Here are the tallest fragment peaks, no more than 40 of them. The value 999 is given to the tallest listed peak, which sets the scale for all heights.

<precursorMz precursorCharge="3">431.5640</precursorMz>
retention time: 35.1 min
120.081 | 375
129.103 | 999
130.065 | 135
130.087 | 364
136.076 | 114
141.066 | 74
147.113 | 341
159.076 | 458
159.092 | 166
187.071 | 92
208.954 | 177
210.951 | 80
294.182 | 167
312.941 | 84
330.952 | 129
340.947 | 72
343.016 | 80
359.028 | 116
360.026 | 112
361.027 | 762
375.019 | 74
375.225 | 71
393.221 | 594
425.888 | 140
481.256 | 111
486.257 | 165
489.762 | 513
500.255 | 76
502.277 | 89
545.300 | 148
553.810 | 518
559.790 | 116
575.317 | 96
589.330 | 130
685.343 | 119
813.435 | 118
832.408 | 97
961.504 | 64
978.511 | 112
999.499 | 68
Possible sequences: {"DAKNDRLWFK": "near certain, 99%"}
Modified residues: none; Molecular formula: C59H89N17O16; Monoisotopic mass: 1291.6673 Da; Precursor mass error: +2.2 ppm; Intensity explained: 64%; From protein: COP9 signalosome complex subunit 2 (COPS2, P61201); Location: 141-150
Explained peaks:
m/z 120.081: immonium F
m/z 129.103: y1-H2O
m/z 130.087: y1-NH3
m/z 147.113: y1
m/z 159.076: a2
m/z 159.092: immonium W
m/z 187.071: b2
m/z 294.182: y2
m/z 375.225: y5²⁺
m/z 393.221: y9³⁺
m/z 425.888: parent-NH3³⁺
m/z 489.762: y7²⁺
m/z 500.255: b8²⁺
m/z 545.300: y8-NH3²⁺
m/z 553.810: y8²⁺
m/z 589.330: y9²⁺
m/z 978.511: y7
m/z 999.499: b8

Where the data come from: The sample comes from Homo sapiens. Digested with trypsin. Frag. method: HCD.